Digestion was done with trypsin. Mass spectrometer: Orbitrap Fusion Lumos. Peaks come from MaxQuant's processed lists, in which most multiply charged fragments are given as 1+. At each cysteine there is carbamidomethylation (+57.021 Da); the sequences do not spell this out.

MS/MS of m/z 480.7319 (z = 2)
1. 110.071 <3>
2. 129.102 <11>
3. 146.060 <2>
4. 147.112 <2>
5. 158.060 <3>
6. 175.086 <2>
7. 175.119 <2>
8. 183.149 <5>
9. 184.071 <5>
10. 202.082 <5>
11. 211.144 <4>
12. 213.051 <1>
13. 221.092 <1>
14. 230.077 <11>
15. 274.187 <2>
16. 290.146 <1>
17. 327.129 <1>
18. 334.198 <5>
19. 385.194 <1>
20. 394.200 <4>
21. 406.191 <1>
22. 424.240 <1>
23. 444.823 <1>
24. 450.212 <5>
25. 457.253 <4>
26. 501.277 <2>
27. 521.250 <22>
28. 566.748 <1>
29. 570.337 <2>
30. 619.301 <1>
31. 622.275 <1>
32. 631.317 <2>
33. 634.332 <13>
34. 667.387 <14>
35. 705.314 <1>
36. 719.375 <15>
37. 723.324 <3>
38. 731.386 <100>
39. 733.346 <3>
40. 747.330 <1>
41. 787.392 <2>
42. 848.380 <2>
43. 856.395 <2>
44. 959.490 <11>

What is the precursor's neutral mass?
Taking the proton mass 1.00728 off the m/z and then multiplying by 2 gives 959.449 Da.

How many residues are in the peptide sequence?
The peptide has 8 residues.

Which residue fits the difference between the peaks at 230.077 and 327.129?
Measured gap 97.052 versus residue mass 97.053: a match to proline (P).

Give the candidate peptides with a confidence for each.
NDPLAM(ox)QR [0.99]

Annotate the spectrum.
- y1+, 175.119
- int(PL-CO), 183.149
- a2+, 202.082
- int(PL), 211.144
- b2-NH3+, 213.051
- b2+, 230.077
- b3+, 327.129
- y3+, 450.212
- y4-CH4SO+, 457.253
- y4+, 521.250
- y5-CH4SO+, 570.337
- y5+, 634.332
- y6-CH4SO+, 667.387
- y6+, 731.386

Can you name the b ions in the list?
b2 and b3.

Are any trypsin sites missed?
None.

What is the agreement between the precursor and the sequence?
From the calculated m/z, 480.7320, an error of -0.2 ppm follows.

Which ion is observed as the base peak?
Ion y6+ is the peak at m/z 731.386: the last 6 residues (PLAMQR), charge 1+.